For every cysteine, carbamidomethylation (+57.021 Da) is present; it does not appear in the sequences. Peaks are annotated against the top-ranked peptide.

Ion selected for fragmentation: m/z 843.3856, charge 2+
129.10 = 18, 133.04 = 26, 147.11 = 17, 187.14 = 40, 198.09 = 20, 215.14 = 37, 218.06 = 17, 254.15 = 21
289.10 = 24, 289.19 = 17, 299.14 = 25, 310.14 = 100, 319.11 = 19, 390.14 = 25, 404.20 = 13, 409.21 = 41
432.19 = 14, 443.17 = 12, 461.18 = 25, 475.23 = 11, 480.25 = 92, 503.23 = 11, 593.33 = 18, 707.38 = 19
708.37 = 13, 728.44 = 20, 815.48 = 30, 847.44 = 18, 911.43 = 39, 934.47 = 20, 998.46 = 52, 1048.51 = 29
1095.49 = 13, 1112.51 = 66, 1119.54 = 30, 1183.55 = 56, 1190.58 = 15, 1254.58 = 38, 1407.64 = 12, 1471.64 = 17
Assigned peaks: y1-H2O+ (129.10) | immonium C(cam) (133.04) | y1+ (147.11) | a2+ (187.14) | b2+ (215.14) | int GC (218.06) | b3-H2O+ (254.15) | int GCA (289.10) | y2+ (310.14) | int TGC (319.11) | int TGCA (390.14) | a4+ (404.20) | y3+ (409.21) | b4+ (432.19) | a5+ (475.23) | y4+ (480.25) | b5+ (503.23) | y5+ (593.33) | y6+ (707.38) | y8+ (911.43) | y9-CH4SO+ (934.47) | y9+ (998.46) | y10-CH4SO+ (1048.51) | y10+ (1112.51) | y11-CH4SO+ (1119.54) | y11+ (1183.55) | y12-CH4SO+ (1190.58) | y12+ (1254.58) | y14-CH4SO+ (1407.64) | y14+ (1471.64)
Call: ITGCAANSGM(+15.99)NIAVM(+31.99)K
P(correct): 0.90
Modifications: oxidation on M10 and dioxidation on M15
Calculated monoisotopic mass: 1684.7583 Da
Share of listed intensity explained: 83%
Bond coverage: 12 of 15
Protein: C1q domain-containing protein (LOC127368403, A0A8C4E9R9)
Protein positions: 108-123
Neutral mass: 1684.757 Da
Residues whose order the peaks leave open: I1-T2, G3-C4, G9-M10

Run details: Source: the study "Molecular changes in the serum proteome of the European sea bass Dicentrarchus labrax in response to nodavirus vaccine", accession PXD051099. Sample origin: Dicentrarchus labrax. Sample details: material: blood serum. Enzyme used for proteolysis: trypsin. Tandem mass spectra were obtained on Orbitrap Exploris 480.